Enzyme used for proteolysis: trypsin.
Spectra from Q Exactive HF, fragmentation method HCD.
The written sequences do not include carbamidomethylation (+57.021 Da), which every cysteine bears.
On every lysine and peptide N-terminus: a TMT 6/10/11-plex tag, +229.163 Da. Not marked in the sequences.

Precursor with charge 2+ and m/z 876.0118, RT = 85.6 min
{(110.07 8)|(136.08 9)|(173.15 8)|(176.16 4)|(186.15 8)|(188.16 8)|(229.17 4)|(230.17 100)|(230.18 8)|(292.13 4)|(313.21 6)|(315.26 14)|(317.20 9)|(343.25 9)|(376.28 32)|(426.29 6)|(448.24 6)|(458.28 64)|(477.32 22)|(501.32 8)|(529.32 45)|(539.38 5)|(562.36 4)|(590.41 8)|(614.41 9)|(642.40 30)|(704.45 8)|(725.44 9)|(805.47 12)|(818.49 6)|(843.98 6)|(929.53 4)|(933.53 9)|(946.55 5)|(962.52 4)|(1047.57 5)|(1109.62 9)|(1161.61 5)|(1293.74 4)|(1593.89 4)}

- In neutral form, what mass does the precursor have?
  It is 1750.009 Da, since (m/z − 1.00728) × 2 gives that value.

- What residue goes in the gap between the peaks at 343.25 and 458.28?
  A residue mass of 115.03, that of asparagine (N) with deamidation, matches the observed gap of 115.03.

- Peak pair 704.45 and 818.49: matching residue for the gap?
  Taking the difference yields 114.04, in agreement with asparagine (N), residue mass 114.04.

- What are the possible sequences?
  1. LN[Deamidated]AIYQNNLTK (near certain)

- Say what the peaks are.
  * 136.08 = imm Y
* 230.17 = intact tag
* 292.13 = YQ internal
* 315.26 = a1
* 343.25 = b1
* 376.28 = y1
* 458.28 = b2
* 477.32 = y2
* 501.32 = a3
* 529.32 = b3
* 590.41 = y3
* 614.41 = a4
* 642.40 = b4
* 704.45 = y4
* 805.47 = b5
* 818.49 = y5
* 929.53 = y6-NH3
* 933.53 = b6
* 946.55 = y6
* 1047.57 = b7
* 1109.62 = y7
* 1161.61 = b8
* 1293.74 = y9

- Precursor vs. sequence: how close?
  The error is +3.4 ppm, given a calculated m/z of 876.0088.

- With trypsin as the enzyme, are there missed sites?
  None present.

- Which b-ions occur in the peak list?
  b1, b2, b3, b4, b5, b6, b7 and b8.

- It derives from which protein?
  Glutathione reductase, mitochondrial (GSR, P00390), residues 154 to 164.